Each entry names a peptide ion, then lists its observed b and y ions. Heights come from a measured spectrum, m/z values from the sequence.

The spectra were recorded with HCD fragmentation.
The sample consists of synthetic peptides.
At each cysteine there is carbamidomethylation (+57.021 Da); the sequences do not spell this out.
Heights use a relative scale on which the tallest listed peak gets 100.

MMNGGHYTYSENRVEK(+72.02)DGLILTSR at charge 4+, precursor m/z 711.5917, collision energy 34
175.119 44 y1+
262.151 6 y2+
263.088 12 b2+
363.199 45 y3+
476.283 100 y4+
589.367 74 y5+
628.233 9 b6+
759.472 26 y7+
785.064 20 y19+++
786.939 16 y13++
823.079 10 y21+++
861.093 20 y22+++
874.499 12 y8+
885.372 15 b15++
892.344 6 b8+
894.976 22 y15++
904.773 12 y23+++
976.508 31 y16++
1027.032 63 y17++
1042.944 7 b17++
1071.454 53 b18++
1108.563 48 y18++
1127.996 11 b19++

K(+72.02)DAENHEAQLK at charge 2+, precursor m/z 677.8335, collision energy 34
147.113 100 y1+
260.197 87 y2+
316.150 85 b2+
387.187 71 b3+
388.255 24 y3+
459.293 68 y4+
516.230 19 b4+
520.262 43 y9++
548.239 35 b9++
588.335 33 y5+
725.394 30 y6+
839.437 44 y7+
896.374 29 b7+
967.412 44 b8+
1039.517 58 y9+
1095.470 76 b9+
1154.544 42 y10+
1208.554 34 b10+

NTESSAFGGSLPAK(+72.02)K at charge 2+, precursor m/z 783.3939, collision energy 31
147.113 26 y1+
216.098 63 b2+
345.140 23 b3+
347.229 21 y2+
418.266 8 y3+
432.173 3 b4+
488.777 1 y9++
515.319 100 y4+
519.205 3 b5+
628.403 9 y5+
715.435 2 y6+
726.372 7 y14++
772.456 9 y7+
829.478 61 y8+
851.353 1 b9+
976.546 40 y9+
1047.583 26 y10+
1134.615 9 y11+
1219.559 1 b13+
1221.647 25 y12+
1350.690 4 y13+

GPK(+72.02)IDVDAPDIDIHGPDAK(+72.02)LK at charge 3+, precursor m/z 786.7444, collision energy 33
147.113 15 y1+
155.081 10 b2+
260.197 7 y2+
355.198 100 b3+
468.282 8 b4+
469.259 6 y8++
525.801 2 y9++
531.350 11 y4+
583.309 7 b5+
583.314 7 y10++
639.856 4 y11++
743.430 7 y6+
745.896 29 y13++
781.415 11 y14++
800.451 39 y7+
838.928 8 y15++
868.441 3 b8+
888.462 3 y16++
937.510 23 y8+
945.976 10 y17++
1002.518 7 y18++
1050.594 9 y9+
1165.621 13 y10+
1278.705 3 y11+
1308.632 4 b12+
1393.732 4 y12+
1490.785 22 y13+
1561.822 4 y14+
1676.849 3 y15+

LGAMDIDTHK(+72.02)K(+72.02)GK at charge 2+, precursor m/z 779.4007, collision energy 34
147.113 37 y1+
171.113 71 b2+
204.134 39 y2+
242.150 85 b3+
404.250 42 y3+
488.217 30 b5+
593.309 16 y9++
604.366 61 y4+
658.829 33 y10++
694.348 25 y11++
722.859 44 y12++
741.425 23 y5+
842.473 55 y6+
957.500 100 y7+
1070.584 43 y8+
1154.551 11 b10+
1185.611 73 y9+
1316.651 26 y10+
1354.667 20 b11+

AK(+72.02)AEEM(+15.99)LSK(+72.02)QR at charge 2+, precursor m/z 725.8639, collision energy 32
175.119 19 y1+
272.160 100 b2+
303.178 20 y2+
343.198 40 b3+
425.726 1 y6++
472.240 8 b4+
490.247 1 y7++
503.294 18 y3+
590.326 38 y4+
601.283 5 b5+
638.808 1 b10++
690.345 6 y10++
703.410 19 y5+
748.318 3 b6+
850.445 14 y6+
861.402 2 b7+
948.434 1 b8+
979.488 23 y7+
1108.530 25 y8+
1148.550 1 b9+
1179.567 58 y9+
1276.609 1 b10+
1379.683 1 y10+

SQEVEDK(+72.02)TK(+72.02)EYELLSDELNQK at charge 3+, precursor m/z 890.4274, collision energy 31
138.089 7 y2++
147.113 48 y1+
216.098 46 b2+
316.174 13 y5++
345.140 49 b3+
389.214 59 y3+
417.204 3 y7++
444.209 45 b4+
502.298 17 y4+
573.251 16 b5+
631.341 35 y5+
746.368 37 y6+
833.400 100 y7+
946.484 42 y8+
989.442 20 b8+
991.502 5 y15++
1059.568 44 y9+
1113.537 4 y17++
1188.611 5 y10+
1610.707 13 b12+

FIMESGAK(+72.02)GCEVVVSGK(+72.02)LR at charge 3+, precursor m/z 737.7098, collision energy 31
175.119 57 y1+
261.160 100 b2+
288.203 17 y2+
521.243 18 b4+
545.341 69 y4+
577.254 1 b10++
608.275 5 b5+
609.829 17 y10++
632.373 58 y5+
641.776 4 b11++
665.296 3 b6+
731.441 65 y6+
736.333 6 b7+
773.917 2 y13++
830.509 46 y7+
929.578 21 y8+
936.450 10 b8+
975.985 2 y17++
993.471 9 b9+
1058.620 15 y9+
1153.502 2 b10+